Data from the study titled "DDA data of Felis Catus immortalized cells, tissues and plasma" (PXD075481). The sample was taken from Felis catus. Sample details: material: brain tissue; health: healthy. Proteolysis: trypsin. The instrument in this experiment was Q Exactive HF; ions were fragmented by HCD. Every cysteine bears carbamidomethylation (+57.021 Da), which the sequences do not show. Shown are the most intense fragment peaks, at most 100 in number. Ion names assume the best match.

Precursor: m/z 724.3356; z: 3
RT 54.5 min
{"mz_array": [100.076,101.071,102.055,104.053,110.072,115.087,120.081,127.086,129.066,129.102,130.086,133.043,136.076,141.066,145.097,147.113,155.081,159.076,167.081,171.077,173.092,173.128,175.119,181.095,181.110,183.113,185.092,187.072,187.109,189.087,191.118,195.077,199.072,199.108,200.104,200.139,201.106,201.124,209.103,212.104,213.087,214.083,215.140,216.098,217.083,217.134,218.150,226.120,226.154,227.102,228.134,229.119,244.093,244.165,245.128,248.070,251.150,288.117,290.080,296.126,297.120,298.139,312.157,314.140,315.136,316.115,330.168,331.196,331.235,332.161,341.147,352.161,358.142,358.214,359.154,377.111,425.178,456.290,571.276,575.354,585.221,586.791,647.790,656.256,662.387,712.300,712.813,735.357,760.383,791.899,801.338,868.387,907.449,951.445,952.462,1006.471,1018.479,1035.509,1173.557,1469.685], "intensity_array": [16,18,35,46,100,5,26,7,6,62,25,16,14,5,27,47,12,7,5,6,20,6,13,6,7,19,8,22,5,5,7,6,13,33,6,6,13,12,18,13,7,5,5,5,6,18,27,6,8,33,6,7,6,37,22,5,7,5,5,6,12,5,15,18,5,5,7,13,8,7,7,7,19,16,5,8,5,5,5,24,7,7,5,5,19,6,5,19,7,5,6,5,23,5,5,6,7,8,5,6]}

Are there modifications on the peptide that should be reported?
No modification to report.

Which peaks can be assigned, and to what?
m/z 147.11: y(1)
m/z 244.17: y(2)
m/z 331.20: y(3)
m/z 760.38: y(8)
m/z 907.45: y(9)
m/z 1035.51: y(10)
m/z 586.79: y(11)++
m/z 1469.69: y(14)
m/z 735.36: y(14)++
m/z 791.90: y(15)++
m/z 358.14: b(3)
m/z 129.10: y(1)-H2O
m/z 130.09: y(1)-NH3
m/z 226.15: y(2)-H2O
m/z 1018.48: y(10)-NH3
m/z 868.39: b(17)-H2O++
m/z 201.11: a(2)
m/z 244.09: internal GEG
m/z 298.14: internal PEA
m/z 571.28: internal PESGSL
m/z 101.07: imm Q
m/z 102.06: imm E
m/z 104.05: imm M
m/z 110.07: imm H
m/z 120.08: imm F

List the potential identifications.
MPESGSLPEAHQFGEGVSSPK
Est. probability: 99%
Other candidates: n/a
Looks chimeric with: ATGEENAQVETSCESPFLAK (3+, m/z 723.34): b(2) 173.09, y(2) 218.15, y(3) 331.24, b(4) 359.15, y(5) 575.35, y(6) 662.39, b(8) 801.34